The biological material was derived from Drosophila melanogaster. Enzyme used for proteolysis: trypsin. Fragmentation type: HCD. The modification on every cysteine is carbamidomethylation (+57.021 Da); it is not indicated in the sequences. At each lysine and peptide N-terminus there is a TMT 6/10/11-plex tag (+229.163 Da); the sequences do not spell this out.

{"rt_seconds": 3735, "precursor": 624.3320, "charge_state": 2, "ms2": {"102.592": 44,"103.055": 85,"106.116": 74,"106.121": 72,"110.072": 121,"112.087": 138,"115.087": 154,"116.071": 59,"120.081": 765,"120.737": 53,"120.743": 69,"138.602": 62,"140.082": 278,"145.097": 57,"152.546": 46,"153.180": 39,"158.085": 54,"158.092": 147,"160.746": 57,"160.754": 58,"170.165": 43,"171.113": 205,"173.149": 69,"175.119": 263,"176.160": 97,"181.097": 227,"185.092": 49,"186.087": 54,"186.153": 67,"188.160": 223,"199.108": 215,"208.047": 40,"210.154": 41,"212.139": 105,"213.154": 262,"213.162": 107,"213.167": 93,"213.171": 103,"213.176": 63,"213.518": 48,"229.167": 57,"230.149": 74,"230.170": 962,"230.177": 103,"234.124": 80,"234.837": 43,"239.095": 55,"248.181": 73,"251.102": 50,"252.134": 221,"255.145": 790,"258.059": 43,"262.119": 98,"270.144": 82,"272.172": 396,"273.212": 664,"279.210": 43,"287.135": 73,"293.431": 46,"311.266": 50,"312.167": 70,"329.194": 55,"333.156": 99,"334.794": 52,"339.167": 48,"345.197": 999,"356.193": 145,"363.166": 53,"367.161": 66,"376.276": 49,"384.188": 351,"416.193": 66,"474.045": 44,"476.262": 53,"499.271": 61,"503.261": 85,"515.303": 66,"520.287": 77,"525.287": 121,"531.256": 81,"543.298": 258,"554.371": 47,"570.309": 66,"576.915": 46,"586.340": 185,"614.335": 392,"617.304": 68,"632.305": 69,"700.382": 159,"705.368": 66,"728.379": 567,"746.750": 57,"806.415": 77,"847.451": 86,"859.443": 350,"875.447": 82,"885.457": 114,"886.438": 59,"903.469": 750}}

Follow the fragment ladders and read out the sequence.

With m/z 624.3320 and charge 2+, the precursor has a neutral mass of 1246.649 Da.

y series, reading in from the C-terminus, initial value water plus a proton (19.018):
y1 175.119: +156.101 = R
y2 272.172: +97.053 = P
y4 520.287: +248.115 = a gap consistent with F + T
y6 705.368: +185.081 = a gap consistent with A + N, or G + Q
y7 806.415: +101.047 = T
y8 903.469: +97.054 = P
Last y ion to whole peptide (MH+): 344.19 = D with the terminal +229.16

b series, read from the N-terminus, beginning at a proton (1.007):
b1 345.197: +344.190 = D with the terminal +229.16
b3 543.298: +198.101 = a gap consistent with P + T
b4 614.335: +71.037 = A
b5 728.379: +114.044 = N
b6 875.447: +147.068 = F
Step from the last b ion to MH+ less water: 354.20 = a gap, left open

The complement of y 272.172 lies 101.04 from b 875.447: T

The matched peptide is DPTANFTPR, calculated mass 1246.651 Da.

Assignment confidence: 0.99
Identified fragments:
| m/z | ion |
|---|---|
| 175.119 | y1+ |
| 272.172 | y2+ |
| 520.287 | y4+ |
| 705.368 | y6+ |
| 806.415 | y7+ |
| 903.469 | y8+ |
| 345.197 | b1+ |
| 543.298 | b3+ |
| 614.335 | b4+ |
| 728.379 | b5+ |
| 875.447 | b6+ |
| 158.092 | y1-NH3+ |
| 255.145 | y2-NH3+ |
| 356.193 | y3-NH3+ |
| 503.261 | y4-NH3+ |
| 252.134 | y4-NH3++ |
| 617.304 | y5-NH3+ |
| 885.457 | y8-H2O+ |
| 886.438 | y8-NH3+ |
| 525.287 | b3-H2O+ |
| 515.303 | a3+ |
| 586.340 | a4+ |
| 700.382 | a5+ |
| 847.451 | a6+ |
| 171.113 | PT-CO internal |
| 181.097 | PT-H2O internal |
| 186.087 | AN internal |
| 199.108 | PT internal |
| 234.124 | NF-CO internal |
| 262.119 | NF internal |
| 270.144 | PTA internal |
| 287.135 | TAN internal |
| 333.156 | ANF internal |
| 363.166 | NFT internal |
| 384.188 | PTAN internal |
| 531.256 | PTANF internal |
| 632.305 | PTANFT internal |
| 112.087 | imm(R-NH3) |
| 120.081 | imm(F) |
| 230.170 | tag ion |